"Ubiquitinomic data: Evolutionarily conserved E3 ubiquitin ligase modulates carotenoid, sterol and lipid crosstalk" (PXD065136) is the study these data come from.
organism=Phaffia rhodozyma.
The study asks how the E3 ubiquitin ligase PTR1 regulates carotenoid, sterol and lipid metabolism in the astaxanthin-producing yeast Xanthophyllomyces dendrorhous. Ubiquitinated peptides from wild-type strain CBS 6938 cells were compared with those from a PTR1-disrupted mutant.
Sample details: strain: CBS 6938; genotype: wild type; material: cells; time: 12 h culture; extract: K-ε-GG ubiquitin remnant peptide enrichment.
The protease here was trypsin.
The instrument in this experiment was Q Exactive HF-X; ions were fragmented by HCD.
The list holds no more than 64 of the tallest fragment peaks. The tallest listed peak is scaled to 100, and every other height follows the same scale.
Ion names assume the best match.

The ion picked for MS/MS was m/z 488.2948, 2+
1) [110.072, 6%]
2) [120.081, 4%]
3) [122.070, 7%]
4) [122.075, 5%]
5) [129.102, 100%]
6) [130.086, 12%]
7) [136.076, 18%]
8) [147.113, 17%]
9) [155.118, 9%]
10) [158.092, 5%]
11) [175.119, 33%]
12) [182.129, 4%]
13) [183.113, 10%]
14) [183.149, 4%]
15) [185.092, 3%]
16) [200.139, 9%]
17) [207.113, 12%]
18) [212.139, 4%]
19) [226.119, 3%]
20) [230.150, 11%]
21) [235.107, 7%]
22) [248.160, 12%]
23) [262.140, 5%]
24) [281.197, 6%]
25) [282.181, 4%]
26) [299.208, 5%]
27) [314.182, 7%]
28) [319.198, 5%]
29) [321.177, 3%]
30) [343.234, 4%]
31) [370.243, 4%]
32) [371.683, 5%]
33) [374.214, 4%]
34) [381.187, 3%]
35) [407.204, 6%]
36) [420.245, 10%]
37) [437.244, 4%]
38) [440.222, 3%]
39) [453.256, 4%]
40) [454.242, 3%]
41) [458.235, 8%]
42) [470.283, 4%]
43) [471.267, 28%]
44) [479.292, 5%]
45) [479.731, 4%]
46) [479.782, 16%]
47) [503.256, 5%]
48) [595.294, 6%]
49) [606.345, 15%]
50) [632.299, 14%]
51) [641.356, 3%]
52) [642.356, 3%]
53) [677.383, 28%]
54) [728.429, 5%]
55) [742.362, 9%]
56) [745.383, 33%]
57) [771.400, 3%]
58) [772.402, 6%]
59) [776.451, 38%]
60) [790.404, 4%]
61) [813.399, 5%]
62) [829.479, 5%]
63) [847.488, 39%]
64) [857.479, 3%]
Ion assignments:
m/z 147.113: y(1)
m/z 248.160: y(2)
m/z 319.198: y(3)
m/z 420.245: y(4)
m/z 606.345: y(6)
m/z 677.383: y(7)
m/z 776.451: y(8)
m/z 847.488: y(9)
m/z 200.139: b(2)
m/z 299.208: b(3)
m/z 370.243: b(4)
m/z 728.429: b(8)
m/z 829.479: b(9)
m/z 129.102: y(1)-H2O
m/z 130.086: y(1)-NH3
m/z 230.150: y(2)-H2O
m/z 182.129: b(2)-H2O
m/z 183.113: b(2)-NH3
m/z 281.197: b(3)-H2O
m/z 282.181: b(3)-NH3
m/z 479.292: precursor-H2O 2+
m/z 479.782: precursor-NH3 2+
Candidate sequences:
  KAVASVTATK: 99%
Calculated mass: 974.5760 Da; Error: -1.0 ppm; Matched intensity: 54%; Source protein: Adenylate kinase (ADK1, A0A0F7SFP0); Protein positions: 32-41; Observed mass: 974.575 Da